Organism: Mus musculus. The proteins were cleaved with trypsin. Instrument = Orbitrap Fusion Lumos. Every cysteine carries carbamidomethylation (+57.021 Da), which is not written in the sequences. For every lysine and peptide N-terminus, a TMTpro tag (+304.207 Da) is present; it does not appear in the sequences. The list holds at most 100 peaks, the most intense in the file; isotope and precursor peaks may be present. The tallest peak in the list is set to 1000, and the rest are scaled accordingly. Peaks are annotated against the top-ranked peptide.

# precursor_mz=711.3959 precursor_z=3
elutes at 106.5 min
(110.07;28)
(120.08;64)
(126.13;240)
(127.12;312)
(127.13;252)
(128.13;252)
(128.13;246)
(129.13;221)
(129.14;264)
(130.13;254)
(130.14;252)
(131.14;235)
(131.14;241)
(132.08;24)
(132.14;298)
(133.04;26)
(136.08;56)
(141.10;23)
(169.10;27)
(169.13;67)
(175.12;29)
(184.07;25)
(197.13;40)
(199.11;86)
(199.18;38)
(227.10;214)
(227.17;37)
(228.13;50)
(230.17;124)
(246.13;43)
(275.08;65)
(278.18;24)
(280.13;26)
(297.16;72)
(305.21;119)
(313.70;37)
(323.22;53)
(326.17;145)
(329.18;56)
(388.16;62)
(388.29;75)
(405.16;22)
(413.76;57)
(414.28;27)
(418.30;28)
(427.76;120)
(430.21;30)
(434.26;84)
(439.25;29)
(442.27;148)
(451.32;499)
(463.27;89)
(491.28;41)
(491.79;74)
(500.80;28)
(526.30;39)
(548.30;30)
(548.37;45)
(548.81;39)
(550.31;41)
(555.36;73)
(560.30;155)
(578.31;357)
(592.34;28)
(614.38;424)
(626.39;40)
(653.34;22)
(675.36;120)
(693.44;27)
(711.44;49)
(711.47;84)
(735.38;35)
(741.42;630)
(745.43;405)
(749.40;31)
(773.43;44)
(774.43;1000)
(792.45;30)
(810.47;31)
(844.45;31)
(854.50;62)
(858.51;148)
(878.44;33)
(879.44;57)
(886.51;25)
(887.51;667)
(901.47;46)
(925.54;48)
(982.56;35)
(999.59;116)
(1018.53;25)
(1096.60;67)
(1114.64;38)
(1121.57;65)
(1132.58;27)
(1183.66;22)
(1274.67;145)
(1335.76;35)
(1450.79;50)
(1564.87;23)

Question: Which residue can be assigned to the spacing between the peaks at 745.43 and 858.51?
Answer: Observed difference: 113.08. Matching residue: leucine or isoleucine (L/I). Residue mass: 113.08.

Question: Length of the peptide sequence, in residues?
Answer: Its length is 13 residues.

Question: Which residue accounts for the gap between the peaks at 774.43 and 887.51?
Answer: They sit 113.08 apart, and that matches leucine or isoleucine (L/I) (residue mass 113.08).

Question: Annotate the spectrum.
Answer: 451.32: y1 +K, 614.38: y2 +Y, 745.43: y3 +M, 858.51: y4 +L, 1018.53: y5 +C, 1132.58: y6 +N, 434.26: b1 +E, 491.28: b2 +G, 578.31: b3 +S, 675.36: b4 +P, 774.43: b5 +V, 887.51: b6 +L, 1114.64: b8 +LN, 1274.67: b9 +C, 560.30: b3-H2O, 550.31: a3, 169.13: internal-PV-CO, 197.13: internal-PV, 199.18: internal-LL-CO, 227.17: internal-LL, 228.13: internal-LN, 275.08: internal-NC, 388.16: internal-LNC, 405.16: internal-CLM, 133.04: immonium C(cam), 136.08: immonium Y, 305.21: whole tag, 126.13: reporter, 127.12: reporter, 127.13: reporter, 128.13: reporter, 128.13: reporter, 129.13: reporter, 129.14: reporter, 130.13: reporter, 130.14: reporter, 131.14: reporter, 131.14: reporter, 132.14: reporter

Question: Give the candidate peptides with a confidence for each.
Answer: {"EGSPVLLNCLMYK": 0.99}